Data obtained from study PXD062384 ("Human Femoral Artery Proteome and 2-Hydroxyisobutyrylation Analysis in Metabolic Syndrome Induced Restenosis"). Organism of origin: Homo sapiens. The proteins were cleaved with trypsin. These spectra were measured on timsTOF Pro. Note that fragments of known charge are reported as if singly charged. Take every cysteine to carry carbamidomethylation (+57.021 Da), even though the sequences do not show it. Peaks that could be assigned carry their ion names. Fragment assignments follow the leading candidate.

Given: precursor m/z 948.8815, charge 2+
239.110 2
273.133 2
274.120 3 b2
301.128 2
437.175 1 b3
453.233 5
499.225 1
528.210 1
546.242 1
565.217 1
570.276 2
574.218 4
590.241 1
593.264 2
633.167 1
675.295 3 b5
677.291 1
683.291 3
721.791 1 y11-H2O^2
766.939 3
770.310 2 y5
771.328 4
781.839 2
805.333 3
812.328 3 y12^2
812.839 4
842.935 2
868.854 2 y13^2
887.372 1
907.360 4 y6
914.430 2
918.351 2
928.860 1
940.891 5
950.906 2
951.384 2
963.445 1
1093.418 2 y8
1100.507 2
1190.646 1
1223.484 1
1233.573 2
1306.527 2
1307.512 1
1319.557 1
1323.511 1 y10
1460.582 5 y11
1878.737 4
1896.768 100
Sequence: CLYHTEGEHCQFCR
Certainty: probable
Next best: none close
Formula: C78H113N25O25S3 | Share of listed intensity explained: 14% | Residues the ladder does not order: G7-E8, C10-R14